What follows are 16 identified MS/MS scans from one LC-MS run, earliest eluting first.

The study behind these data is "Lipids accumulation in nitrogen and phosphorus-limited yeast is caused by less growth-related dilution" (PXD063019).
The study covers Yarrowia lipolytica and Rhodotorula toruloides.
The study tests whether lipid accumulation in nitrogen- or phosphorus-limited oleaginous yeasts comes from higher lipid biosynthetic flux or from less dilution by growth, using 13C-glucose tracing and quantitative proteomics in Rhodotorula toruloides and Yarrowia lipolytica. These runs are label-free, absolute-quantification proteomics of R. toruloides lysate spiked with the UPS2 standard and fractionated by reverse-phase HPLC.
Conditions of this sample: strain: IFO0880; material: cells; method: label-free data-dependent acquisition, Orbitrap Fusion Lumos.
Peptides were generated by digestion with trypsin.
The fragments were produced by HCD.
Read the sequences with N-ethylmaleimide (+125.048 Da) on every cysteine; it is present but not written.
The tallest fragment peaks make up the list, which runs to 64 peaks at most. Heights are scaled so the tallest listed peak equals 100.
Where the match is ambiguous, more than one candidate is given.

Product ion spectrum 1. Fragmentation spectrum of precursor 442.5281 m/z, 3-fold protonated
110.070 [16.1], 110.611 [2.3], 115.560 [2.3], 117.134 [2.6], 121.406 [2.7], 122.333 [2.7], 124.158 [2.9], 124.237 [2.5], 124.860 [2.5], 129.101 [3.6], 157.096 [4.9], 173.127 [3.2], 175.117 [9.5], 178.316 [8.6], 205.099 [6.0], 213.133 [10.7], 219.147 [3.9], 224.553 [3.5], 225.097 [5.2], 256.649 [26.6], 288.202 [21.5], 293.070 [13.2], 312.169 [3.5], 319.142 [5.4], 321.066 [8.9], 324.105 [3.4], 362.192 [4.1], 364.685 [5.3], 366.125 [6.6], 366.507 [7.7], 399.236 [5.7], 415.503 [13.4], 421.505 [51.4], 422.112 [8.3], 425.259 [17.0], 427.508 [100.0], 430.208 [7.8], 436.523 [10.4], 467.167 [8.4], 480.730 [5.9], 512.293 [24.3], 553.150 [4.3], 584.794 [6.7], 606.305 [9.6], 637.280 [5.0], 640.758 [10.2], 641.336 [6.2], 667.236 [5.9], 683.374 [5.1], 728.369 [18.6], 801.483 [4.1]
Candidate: CHTMSESHLR [very strong, 99%]
Interpreted peaks: Imm-H = 110.070; y1 = 175.117; y3^2+ = 213.133; y4^2+ = 256.649; y2 = 288.202; y5-H2O^2+ = 312.169; y6^2+ = 364.685; b2 = 366.125; y9^3+ = 366.507; y3 = 425.259; y7^2+ = 430.208; parent-H2O^3+ = 436.523; b3 = 467.167; y8^2+ = 480.730; y4 = 512.293; y5 = 641.336; b5-H2O = 667.236; y6 = 728.369

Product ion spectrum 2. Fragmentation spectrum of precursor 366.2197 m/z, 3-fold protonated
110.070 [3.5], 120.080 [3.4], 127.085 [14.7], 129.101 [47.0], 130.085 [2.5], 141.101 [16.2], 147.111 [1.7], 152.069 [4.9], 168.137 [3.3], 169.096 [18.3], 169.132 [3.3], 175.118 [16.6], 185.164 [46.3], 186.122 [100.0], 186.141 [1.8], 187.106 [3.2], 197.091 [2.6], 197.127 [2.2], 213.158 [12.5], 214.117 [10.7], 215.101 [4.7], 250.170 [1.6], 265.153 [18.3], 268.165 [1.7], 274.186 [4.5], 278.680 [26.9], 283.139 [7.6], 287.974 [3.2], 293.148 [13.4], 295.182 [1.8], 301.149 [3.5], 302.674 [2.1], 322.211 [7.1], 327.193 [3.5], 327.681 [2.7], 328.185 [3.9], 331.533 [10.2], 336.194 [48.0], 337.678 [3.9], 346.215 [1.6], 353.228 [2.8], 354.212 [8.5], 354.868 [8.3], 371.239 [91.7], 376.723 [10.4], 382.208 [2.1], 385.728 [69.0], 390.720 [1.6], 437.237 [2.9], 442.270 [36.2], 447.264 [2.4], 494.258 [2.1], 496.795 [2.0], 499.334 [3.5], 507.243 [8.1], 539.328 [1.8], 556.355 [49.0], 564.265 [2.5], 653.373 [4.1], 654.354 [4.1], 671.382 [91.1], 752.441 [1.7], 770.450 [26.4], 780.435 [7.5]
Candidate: NVIVDGKPVR [very strong, 99%]
Interpreted peaks: internal PV-CO = 169.132; y1 = 175.118; internal VI-CO = 185.164; y3^2+ = 186.122; internal VD-CO = 187.106; b2-NH3 = 197.091; internal PV = 197.127; internal VI = 213.158; b2 = 214.117; internal VD = 215.101; y4^2+ = 250.170; y2 = 274.186; y5^2+ = 278.680; y8^3+ = 295.182; internal DGK = 301.149; y6-NH3^2+ = 327.681; internal IVD = 328.185; y6^2+ = 336.194; y3-H2O = 353.228; y3-NH3 = 354.212; y3 = 371.239; y7-H2O^2+ = 376.723; y7^2+ = 385.728; y8^2+ = 442.270; y4 = 499.334; y5-NH3 = 539.328; y5 = 556.355; y6-H2O = 653.373; y6-NH3 = 654.354; y6 = 671.382; y7-H2O = 752.441; y7 = 770.450

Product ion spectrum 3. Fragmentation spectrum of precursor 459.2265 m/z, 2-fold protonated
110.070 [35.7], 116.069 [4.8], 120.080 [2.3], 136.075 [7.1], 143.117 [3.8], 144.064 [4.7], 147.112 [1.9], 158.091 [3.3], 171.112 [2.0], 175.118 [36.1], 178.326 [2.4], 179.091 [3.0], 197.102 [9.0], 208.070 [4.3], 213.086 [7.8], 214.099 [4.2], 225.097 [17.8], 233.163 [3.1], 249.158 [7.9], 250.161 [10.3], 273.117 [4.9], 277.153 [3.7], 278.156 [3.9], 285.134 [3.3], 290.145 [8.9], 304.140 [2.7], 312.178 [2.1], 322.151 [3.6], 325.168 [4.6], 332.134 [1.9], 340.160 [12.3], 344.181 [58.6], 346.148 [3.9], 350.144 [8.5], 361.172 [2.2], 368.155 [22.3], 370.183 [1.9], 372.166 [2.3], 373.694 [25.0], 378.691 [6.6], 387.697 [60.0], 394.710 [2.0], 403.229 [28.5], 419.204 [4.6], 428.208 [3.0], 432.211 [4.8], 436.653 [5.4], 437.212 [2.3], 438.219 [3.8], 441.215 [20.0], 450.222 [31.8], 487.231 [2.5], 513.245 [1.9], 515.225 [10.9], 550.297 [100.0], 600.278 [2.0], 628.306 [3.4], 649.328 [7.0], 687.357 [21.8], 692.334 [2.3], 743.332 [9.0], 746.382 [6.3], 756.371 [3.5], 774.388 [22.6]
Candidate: (ac)-TSHFIDR [very strong, 99%]
Interpreted peaks: Imm-H = 110.070; a1 = 116.069; Imm-F = 120.080; b1 = 144.064; y1-NH3 = 158.091; y1 = 175.118; internal SH-CO = 197.102; b2-H2O = 213.086; internal SH = 225.097; y2-NH3 = 273.117; internal HF = 285.134; y2 = 290.145; a3 = 340.160; y5^2+ = 344.181; b3-H2O = 350.144; b3 = 368.155; b6^2+ = 372.166; y6-H2O^2+ = 378.691; y6^2+ = 387.697; y3 = 403.229; parent-H2O^2+ = 450.222; a4 = 487.231; internal HFID = 513.245; b4 = 515.225; y4 = 550.297; b5 = 628.306; y5 = 687.357; b6 = 743.332; y6-H2O = 756.371; y6 = 774.388

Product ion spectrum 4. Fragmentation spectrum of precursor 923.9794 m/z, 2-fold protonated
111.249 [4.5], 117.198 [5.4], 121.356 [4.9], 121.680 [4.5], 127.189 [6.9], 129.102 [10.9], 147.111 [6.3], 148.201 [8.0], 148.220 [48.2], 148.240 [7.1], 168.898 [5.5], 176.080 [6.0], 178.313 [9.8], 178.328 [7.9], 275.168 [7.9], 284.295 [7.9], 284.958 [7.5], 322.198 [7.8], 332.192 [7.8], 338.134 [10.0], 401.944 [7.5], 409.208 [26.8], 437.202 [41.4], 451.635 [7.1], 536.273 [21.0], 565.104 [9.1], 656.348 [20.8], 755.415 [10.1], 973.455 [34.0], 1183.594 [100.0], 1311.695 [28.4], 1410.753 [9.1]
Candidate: (pyro)-QPEVVKPLPSAEEQGGAK [strong, 90%]
Interpreted peaks: y1-H2O = 129.102; y1 = 147.111; y3 = 275.168; y4 = 332.192; b3 = 338.134; a4 = 409.208; b4 = 437.202; b5 = 536.273; y13^2+ = 656.348; y15^2+ = 755.415; y10 = 973.455; y12 = 1183.594; y13 = 1311.695; y14 = 1410.753

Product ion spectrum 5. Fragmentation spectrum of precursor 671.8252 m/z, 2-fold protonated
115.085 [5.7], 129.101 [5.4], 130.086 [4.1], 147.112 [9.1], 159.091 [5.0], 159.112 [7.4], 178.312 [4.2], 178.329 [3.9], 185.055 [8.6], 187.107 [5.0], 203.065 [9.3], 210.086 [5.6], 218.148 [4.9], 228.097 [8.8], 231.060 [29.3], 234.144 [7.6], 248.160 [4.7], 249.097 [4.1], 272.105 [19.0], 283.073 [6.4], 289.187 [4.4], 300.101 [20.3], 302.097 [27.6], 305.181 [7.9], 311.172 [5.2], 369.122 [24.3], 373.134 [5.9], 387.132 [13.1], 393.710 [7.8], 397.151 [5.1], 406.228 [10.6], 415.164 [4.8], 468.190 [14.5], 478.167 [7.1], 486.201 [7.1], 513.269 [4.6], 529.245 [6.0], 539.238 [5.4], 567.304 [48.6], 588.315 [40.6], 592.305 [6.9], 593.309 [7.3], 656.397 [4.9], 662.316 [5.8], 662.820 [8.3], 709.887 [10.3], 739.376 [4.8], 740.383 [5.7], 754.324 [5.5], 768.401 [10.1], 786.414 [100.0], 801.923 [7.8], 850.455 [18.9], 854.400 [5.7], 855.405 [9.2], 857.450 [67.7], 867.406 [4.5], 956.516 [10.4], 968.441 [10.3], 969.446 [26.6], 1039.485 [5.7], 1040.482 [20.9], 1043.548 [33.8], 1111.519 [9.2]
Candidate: ACSVAPTPGWTK [very strong, 99%]
Interpreted peaks: y1-H2O = 129.101; y1-NH3 = 130.086; y1 = 147.112; Imm-W = 159.091; internal SV-CO = 159.112; internal SV = 187.107; y2 = 248.160; a2 = 272.105; b2 = 300.101; b3-H2O = 369.122; b3 = 387.132; y7^2+ = 393.710; internal CSV-H2O = 397.151; internal CSV = 415.164; b4-H2O = 468.190; b4 = 486.201; y10-H2O^2+ = 513.269; y5 = 588.315; parent-H2O^2+ = 662.820; y7-H2O = 768.401; y7 = 786.414; y8 = 857.450; y9 = 956.516; y10 = 1043.548
Probably mixed in: DDAANDFWTASK, charge 2, m/z 670.79; its peaks: b2 = 231.060; y2 = 234.144; b3 = 302.097; y3 = 305.181; b4 = 373.134; y4 = 406.228; y5 = 592.305; y6 = 739.376; y7 = 854.400; y8 = 968.441; y9 = 1039.485

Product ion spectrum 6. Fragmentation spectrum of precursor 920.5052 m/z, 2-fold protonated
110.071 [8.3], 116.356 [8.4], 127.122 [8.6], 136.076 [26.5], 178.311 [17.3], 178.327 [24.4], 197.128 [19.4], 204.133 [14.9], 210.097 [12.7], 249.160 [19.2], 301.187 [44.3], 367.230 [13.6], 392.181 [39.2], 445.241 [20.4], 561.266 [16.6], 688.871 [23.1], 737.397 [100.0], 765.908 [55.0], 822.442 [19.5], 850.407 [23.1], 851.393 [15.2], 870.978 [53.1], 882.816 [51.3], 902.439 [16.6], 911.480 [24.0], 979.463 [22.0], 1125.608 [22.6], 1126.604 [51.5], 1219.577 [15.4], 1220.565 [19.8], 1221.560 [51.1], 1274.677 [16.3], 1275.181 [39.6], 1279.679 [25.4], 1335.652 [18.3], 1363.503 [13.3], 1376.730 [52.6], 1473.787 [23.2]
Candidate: VPLGPPPTGELAHAQLSR [strong, 90%]
Interpreted peaks: Imm-H = 110.071; b2 = 197.128; b4 = 367.230; y13^2+ = 688.871; y14^2+ = 737.397; y15^2+ = 765.908; y16^2+ = 822.442; y17^2+ = 870.978; y12 = 1279.679; y13 = 1376.730; y14 = 1473.787

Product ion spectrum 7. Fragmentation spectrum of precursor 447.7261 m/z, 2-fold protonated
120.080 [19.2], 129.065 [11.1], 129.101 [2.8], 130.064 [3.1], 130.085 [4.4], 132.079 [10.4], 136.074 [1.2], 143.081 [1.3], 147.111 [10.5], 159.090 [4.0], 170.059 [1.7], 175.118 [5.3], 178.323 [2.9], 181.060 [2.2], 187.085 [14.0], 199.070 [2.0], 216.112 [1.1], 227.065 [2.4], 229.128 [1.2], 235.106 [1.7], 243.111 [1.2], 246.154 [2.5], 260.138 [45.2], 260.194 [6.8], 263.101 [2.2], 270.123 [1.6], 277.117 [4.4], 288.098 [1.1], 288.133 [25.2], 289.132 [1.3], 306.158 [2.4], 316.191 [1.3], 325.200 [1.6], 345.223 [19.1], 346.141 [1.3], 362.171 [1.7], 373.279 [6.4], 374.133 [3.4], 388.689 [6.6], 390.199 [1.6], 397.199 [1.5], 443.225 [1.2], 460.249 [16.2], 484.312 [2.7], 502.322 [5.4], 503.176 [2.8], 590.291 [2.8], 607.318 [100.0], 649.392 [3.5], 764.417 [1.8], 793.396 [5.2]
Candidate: TWFDVAR [very strong, 99%]
Interpreted peaks: Imm-F = 120.080; Imm-W = 159.090; y1 = 175.118; y2-NH3 = 229.128; internal FD-CO = 235.106; y2 = 246.154; a2 = 260.138; internal FD = 263.101; b2-H2O = 270.123; b2 = 288.133; y3 = 345.223; internal FDV = 362.171; y6-NH3^2+ = 388.689; y6^2+ = 397.199; y4-NH3 = 443.225; y4 = 460.249; y5-NH3 = 590.291; y5 = 607.318; y6 = 793.396

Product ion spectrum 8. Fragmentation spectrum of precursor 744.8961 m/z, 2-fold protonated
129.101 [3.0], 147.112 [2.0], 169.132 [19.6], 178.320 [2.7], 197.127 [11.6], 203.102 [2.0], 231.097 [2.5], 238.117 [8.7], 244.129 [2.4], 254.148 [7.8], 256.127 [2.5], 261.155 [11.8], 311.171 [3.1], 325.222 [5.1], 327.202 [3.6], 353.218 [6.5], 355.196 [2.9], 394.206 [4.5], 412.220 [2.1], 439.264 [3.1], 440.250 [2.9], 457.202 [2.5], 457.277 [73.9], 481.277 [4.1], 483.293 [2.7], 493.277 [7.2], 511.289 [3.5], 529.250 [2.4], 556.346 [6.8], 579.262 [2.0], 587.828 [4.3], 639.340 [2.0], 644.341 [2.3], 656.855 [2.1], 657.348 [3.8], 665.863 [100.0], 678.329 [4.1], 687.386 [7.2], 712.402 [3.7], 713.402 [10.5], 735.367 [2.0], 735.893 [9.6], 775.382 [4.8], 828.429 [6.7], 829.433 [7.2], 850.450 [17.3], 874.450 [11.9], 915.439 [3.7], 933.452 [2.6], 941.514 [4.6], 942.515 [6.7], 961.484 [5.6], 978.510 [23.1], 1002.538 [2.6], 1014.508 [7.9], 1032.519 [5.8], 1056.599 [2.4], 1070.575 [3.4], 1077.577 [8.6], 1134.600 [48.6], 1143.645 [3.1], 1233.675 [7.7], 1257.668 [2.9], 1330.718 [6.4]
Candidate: GTPVGVQYMVPVNK [very strong, 99%]
Interpreted peaks: y1-H2O = 129.101; y1 = 147.112; internal PV-CO = 169.132; internal PV = 197.127; b3-H2O = 238.117; y2-NH3 = 244.129; internal PVG = 254.148; b3 = 256.127; y2 = 261.155; internal PVN = 311.171; a4 = 327.202; internal PVGV = 353.218; b4 = 355.196; b5-H2O = 394.206; b5 = 412.220; y4-H2O = 439.264; y4-NH3 = 440.250; y4 = 457.277; internal PVGVQ = 481.277; a6 = 483.293; b6-H2O = 493.277; b6 = 511.289; y5 = 556.346; b7 = 639.340; internal PVGVQY = 644.341; y12-NH3^2+ = 657.348; y12^2+ = 665.863; y6 = 687.386; parent-H2O^2+ = 735.893; y7 = 850.450; b9-H2O = 915.439; b9 = 933.452; y8-NH3 = 961.484; y8 = 978.510; b10-H2O = 1014.508; b10 = 1032.519; y9 = 1077.577; y10 = 1134.600; y11 = 1233.675; y12 = 1330.718

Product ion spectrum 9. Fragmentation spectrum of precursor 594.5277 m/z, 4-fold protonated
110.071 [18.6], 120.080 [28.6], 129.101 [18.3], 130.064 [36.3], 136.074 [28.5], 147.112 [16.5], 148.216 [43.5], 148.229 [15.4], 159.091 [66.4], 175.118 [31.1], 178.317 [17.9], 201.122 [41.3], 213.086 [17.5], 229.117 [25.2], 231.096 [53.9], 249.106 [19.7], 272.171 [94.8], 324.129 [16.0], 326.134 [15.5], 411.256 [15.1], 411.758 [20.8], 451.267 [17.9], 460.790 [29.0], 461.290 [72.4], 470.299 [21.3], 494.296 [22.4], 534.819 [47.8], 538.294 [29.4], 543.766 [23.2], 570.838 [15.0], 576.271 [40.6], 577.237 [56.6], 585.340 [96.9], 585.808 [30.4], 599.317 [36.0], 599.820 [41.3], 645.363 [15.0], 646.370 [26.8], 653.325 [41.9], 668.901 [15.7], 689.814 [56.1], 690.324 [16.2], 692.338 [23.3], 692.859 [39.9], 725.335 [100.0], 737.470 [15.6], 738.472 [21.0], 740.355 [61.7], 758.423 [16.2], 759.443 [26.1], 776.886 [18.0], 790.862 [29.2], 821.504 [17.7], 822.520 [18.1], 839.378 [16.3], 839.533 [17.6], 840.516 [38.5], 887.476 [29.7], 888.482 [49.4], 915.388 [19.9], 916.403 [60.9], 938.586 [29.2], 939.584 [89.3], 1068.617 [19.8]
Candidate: KPYSDATSHVYEAWSDSYLR [strong, 90%]
Interpreted peaks: Imm-H = 110.071; Imm-Y = 136.074; Imm-W = 159.091; y1 = 175.118; y3 = 451.267; y4 = 538.294; b10^2+ = 543.766; y5 = 653.325; b12^2+ = 689.814; b13^2+ = 725.335; y6 = 740.355

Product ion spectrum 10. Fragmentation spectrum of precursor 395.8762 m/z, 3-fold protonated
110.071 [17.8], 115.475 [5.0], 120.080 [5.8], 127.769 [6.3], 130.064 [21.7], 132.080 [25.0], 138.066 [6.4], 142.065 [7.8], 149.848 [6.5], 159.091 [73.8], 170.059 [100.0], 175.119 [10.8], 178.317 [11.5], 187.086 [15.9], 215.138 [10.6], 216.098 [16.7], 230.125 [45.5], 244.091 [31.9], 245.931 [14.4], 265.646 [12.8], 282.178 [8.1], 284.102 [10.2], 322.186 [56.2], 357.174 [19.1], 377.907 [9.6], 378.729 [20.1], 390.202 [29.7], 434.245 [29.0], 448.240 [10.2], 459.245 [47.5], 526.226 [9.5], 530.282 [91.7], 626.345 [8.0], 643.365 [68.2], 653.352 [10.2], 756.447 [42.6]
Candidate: WNELLAHFR [very strong, 99%]
Interpreted peaks: Imm-H = 110.071; Imm-F = 120.080; Imm-W = 159.091; y1 = 175.119; internal NE-CO = 216.098; y3^2+ = 230.125; internal NE = 244.091; y4^2+ = 265.646; b2-NH3 = 284.102; y2 = 322.186; internal NEL = 357.174; y6^2+ = 378.729; parent-NH3^3+ = 390.202; y7-H2O^2+ = 434.245; y3 = 459.245; b4-NH3 = 526.226; y4 = 530.282; y5-NH3 = 626.345; y5 = 643.365; y6 = 756.447

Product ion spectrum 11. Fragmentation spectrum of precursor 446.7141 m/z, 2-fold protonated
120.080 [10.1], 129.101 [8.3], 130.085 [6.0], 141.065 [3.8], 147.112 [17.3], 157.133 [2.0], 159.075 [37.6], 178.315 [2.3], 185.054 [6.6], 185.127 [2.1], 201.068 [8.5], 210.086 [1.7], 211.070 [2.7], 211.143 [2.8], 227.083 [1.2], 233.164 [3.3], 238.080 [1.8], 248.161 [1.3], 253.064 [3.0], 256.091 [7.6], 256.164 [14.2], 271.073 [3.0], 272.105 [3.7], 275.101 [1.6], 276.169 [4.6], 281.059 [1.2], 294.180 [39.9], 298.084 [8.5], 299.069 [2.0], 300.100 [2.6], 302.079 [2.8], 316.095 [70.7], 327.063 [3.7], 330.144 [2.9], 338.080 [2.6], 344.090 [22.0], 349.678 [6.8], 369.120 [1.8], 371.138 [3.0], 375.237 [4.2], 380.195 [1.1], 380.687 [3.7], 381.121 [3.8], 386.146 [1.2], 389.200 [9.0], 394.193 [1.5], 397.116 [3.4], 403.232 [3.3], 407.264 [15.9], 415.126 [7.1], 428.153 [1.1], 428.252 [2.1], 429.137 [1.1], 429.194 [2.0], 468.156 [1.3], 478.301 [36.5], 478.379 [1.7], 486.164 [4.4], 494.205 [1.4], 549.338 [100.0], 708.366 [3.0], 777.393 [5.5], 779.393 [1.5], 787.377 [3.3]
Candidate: DCAALFK [very strong, 99%]
Interpreted peaks: Imm-F = 120.080; y1-H2O = 129.101; y1-NH3 = 130.085; y1 = 147.112; internal AL-CO = 157.133; internal AL = 185.127; internal AAL = 256.164; internal CA-CO = 272.105; y2-H2O = 276.169; y2 = 294.180; internal CA = 300.100; a2 = 316.095; b2 = 344.090; internal CAA = 371.138; y6-NH3^2+ = 380.687; y6^2+ = 389.200; b3-H2O = 397.116; internal AALF = 403.232; y3 = 407.264; b3 = 415.126; b4-H2O = 468.156; y4 = 478.301; b4 = 486.164; y5 = 549.338; y6 = 777.393

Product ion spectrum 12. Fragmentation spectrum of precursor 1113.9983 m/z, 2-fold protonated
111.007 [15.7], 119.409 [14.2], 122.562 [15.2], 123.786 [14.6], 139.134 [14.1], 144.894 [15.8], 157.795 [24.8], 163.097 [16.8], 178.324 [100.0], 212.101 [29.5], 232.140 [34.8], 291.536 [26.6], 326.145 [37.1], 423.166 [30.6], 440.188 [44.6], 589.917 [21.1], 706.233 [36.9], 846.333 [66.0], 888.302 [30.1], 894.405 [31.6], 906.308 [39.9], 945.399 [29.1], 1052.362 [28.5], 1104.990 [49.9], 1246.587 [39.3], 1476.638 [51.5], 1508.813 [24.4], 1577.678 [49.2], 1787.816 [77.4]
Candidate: NPNNPLTDDTTVVACAEDGR [strong, 90%]
Interpreted peaks: b2 = 212.101; y2 = 232.140; b3 = 326.145; b4-NH3 = 423.166; b4 = 440.188; y7 = 846.333; y16^2+ = 894.405; y8 = 945.399; parent-H2O^2+ = 1104.990; y11 = 1246.587; y13 = 1476.638; y14 = 1577.678; y16 = 1787.816

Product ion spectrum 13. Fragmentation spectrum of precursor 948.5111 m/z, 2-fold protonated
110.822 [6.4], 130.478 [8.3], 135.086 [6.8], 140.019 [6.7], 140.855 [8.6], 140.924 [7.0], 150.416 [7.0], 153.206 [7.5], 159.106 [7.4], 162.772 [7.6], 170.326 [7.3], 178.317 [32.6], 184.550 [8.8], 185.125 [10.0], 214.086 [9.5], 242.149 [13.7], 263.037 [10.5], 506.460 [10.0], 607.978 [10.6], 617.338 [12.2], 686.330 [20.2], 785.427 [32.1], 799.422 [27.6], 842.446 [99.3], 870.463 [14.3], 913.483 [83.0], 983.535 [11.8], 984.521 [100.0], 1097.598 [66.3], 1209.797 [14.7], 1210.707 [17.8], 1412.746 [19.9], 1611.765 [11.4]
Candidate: LGIAESDILAAGPAGNGITR [strong, 90%]
Interpreted peaks: internal GIA = 242.149; y6 = 617.338; b7 = 686.330; y8 = 785.427; b8 = 799.422; y9 = 842.446; y10 = 913.483; b10 = 983.535; y11 = 984.521; y12 = 1097.598; y13 = 1210.707; y15 = 1412.746

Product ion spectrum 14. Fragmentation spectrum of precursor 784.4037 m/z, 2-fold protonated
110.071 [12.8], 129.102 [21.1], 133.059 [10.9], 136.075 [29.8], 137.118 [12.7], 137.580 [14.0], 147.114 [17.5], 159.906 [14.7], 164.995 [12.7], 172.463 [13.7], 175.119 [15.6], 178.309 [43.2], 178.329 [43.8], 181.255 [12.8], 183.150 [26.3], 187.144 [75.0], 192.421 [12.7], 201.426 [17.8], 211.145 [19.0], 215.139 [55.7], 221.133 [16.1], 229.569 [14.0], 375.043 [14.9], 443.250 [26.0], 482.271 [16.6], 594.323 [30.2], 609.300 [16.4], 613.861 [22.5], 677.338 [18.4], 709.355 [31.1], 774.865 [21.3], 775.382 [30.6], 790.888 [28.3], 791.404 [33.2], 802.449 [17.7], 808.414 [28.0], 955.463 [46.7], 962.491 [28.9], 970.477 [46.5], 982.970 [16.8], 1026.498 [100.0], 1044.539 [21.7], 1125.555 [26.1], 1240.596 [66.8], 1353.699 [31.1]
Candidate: TLLDVAM(ox)VDGNYLK [very strong, 99%]
Interpreted peaks: y1-H2O = 129.102; Imm-Y = 136.075; y1 = 147.114; a2 = 187.144; b2 = 215.139; b4 = 443.250; y5 = 594.323; y12^2+ = 677.338; y6 = 709.355; y7-NH3 = 791.404; y7 = 808.414; y8 = 955.463; y9-CH4SO = 962.491; y9 = 1026.498; y10 = 1125.555; y11 = 1240.596; y12 = 1353.699

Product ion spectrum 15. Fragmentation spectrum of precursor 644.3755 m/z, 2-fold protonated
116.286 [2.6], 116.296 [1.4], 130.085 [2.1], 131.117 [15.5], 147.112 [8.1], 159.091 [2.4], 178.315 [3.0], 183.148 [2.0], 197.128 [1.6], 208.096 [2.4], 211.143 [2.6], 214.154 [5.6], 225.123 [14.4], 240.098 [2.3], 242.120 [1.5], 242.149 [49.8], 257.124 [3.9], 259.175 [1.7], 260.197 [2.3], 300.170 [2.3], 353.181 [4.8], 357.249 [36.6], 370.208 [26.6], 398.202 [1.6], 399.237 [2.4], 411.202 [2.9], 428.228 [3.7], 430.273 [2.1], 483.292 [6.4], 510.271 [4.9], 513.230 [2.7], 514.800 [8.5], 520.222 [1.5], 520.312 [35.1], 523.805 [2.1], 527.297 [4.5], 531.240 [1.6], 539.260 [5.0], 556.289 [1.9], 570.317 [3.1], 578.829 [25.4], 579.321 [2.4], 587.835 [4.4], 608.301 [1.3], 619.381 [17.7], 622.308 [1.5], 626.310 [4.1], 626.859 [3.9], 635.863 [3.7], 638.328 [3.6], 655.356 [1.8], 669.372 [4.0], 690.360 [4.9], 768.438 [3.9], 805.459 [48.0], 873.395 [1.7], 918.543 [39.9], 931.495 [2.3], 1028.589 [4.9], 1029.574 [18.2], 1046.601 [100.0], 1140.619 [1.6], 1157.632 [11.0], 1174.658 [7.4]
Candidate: IQQLWVYPIK [very strong, 99%]
Interpreted peaks: y1-NH3 = 130.085; y1 = 147.112; Imm-W = 159.091; internal PI-CO = 183.148; internal PI = 211.143; a2 = 214.154; b2-NH3 = 225.123; b2 = 242.149; internal QQ = 257.124; y2 = 260.197; internal LW = 300.170; b3-NH3 = 353.181; y3 = 357.249; b3 = 370.208; internal LWV = 399.237; internal QLW = 428.228; b4 = 483.292; y4 = 520.312; y8^2+ = 523.805; internal QLWV = 527.297; internal QQLW = 556.289; y9-NH3^2+ = 579.321; y9^2+ = 587.835; y5 = 619.381; parent-NH3^2+ = 635.863; b5 = 669.372; b6 = 768.438; y6 = 805.459; y7 = 918.543; b7 = 931.495; y8-NH3 = 1029.574; y8 = 1046.601; y9-NH3 = 1157.632; y9 = 1174.658

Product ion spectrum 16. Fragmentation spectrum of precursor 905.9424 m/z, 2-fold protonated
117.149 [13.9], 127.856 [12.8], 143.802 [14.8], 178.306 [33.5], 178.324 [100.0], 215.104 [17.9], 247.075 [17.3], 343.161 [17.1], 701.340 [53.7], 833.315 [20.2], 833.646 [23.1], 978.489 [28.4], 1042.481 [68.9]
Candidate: VDAGVDLVCIPAM(ox)NPR [strong, 90%]
Interpreted peaks: b2 = 215.104; b4 = 343.161; y6 = 701.340; y8 = 1042.481